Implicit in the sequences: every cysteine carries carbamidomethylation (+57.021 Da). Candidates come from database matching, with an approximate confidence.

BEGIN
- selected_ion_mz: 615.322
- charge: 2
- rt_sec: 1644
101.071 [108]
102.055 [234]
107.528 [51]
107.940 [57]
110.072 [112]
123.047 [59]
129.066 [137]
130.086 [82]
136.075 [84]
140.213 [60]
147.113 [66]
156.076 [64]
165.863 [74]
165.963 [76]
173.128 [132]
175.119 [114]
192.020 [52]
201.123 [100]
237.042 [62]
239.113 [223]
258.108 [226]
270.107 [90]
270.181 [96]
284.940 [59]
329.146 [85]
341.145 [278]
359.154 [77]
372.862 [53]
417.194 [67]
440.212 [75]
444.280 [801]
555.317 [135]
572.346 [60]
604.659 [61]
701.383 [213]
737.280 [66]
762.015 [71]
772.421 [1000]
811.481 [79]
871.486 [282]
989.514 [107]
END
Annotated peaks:
  101.071 a2
  102.055 E immonium
  129.066 b2
  130.086 y1-17
  147.113 y1
  173.128 TV-28 internal
  201.123 TV internal
  258.108 b3
  329.146 AEQ internal
  341.145 b4-18
  359.154 b4
  440.212 b5-18
  444.280 y4
  555.317 y5-17
  572.346 y5
  701.383 y6
  772.421 y7
  871.486 y8
Sequence: AGETVAEQPSIK - confident
Modifications: none | Calculated monoisotopic mass: 1228.6299 Da | Matched intensity: 69% | Backbone bonds with an ion: 8 of 11 | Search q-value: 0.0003 | Protein: Dihydroneopterin aldolase (BKP66_09095, A0AAP7NA76) | Organism: Bacillus amyloliquefaciens | Order not shown by the fragments: A1-G2, P9-I11

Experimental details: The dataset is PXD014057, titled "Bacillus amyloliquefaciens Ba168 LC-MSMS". organism=Bacillus amyloliquefaciens. The sample: strain: Ba168 (CGMCC 6462); material: culture supernatant proteins; medium: inorganic nitrogen medium (glucose, ammonium sulfate); time: 72 h; extract: ammonium sulfate precipitate, tryptic digest. Digestion of the proteins employed trypsin. Measured on Q Exactive.